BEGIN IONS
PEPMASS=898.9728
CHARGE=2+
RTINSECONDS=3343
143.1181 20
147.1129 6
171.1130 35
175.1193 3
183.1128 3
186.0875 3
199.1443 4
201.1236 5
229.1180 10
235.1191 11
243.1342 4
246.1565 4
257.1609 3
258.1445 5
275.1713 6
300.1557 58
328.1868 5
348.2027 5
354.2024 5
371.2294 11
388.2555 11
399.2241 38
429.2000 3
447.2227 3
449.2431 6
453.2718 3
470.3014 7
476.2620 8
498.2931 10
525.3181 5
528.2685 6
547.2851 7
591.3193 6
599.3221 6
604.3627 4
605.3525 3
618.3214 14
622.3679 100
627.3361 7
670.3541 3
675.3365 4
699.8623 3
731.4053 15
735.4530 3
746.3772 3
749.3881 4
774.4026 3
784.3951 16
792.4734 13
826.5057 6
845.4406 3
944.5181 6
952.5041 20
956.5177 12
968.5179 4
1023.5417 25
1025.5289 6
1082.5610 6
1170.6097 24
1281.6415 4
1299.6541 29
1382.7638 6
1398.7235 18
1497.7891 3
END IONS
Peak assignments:
ion	m/z
a2	143.12
y1	147.11
b2	171.11
internal VV	199.14
internal EV-CO	201.12
internal EV	229.12
internal PH	235.12
internal LE	243.13
y2-H2O	257.16
y2-NH3	258.14
y2	275.17
b3	300.16
internal EVV	328.19
internal IPH	348.20
y3-NH3	371.23
y3	388.26
b4	399.22
internal VEFA	447.22
a5	470.30
internal PHLQ	476.26
b5	498.29
y4	525.32
y5	622.37
b6	627.34
y12(2+)	699.86
y6	735.45
b7	774.40
y7	792.47
b8	845.44
y8	952.50
y9	1023.54
y10	1170.61
y11-H2O	1281.64
y11	1299.65
y12	1398.72
y13	1497.79
Peptide: GLEVVEFAC(cam)GIPHLQK - near certain
Modifications: carbamidomethylation on C9
Calculated monoisotopic mass: 1795.9291 Da
Explained intensity: 76%
Backbone bonds with an ion: 14 of 15
From protein: methylmalonate-semialdehyde dehydrogenase (CoA acylating) (mmsA, A0A6L9JF16)
Protein's organism: Photorhabdus laumondii
Neutral mass: 1795.931 Da
Order not fixed by the main ion series: G1-L2

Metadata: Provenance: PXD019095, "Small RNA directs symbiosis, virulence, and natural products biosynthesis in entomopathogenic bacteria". The sample was taken from Photorhabdus laumondii. Digestion enzyme: trypsin. Which instrument? Q Exactive.